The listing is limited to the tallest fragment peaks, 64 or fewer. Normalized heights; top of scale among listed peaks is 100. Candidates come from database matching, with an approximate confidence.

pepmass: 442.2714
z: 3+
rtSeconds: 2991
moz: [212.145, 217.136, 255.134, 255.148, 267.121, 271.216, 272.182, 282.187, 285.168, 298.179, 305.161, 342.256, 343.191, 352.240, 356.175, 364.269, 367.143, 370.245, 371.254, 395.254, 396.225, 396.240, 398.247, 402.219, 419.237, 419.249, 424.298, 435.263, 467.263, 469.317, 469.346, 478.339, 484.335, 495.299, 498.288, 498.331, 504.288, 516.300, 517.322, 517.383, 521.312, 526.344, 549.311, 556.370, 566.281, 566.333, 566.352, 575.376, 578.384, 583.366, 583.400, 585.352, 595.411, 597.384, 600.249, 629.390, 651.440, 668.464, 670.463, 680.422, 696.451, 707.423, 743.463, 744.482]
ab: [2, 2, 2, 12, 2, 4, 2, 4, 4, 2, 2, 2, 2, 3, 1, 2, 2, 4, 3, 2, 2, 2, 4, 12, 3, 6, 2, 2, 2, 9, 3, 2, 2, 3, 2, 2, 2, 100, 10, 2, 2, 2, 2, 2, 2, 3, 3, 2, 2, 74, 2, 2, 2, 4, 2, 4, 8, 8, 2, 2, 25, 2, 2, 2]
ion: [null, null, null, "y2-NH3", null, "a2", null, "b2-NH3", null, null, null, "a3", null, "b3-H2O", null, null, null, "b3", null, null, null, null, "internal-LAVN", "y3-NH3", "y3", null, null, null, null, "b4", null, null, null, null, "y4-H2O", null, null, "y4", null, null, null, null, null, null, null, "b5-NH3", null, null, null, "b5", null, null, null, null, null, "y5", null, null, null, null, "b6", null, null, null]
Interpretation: (cam)-KLAVNLIPFPR
ID confidence: 25%
Competing matches: K(cam)LAVNLIPFPR - 15%
The doubt is over which residue is modified.
Measured neutral mass: 1323.792 Da

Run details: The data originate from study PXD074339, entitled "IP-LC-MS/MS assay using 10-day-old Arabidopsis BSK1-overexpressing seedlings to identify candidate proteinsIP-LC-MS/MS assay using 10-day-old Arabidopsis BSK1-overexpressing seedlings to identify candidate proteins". The origin of the sample is Arabidopsis thaliana. Recorded for this sample: material: seedlings; time: 10 days; extract: anti-GFP immunoprecipitation. Proteins were digested with trypsin. The instrument was timsTOF Pro, and the fragmentation method was CID.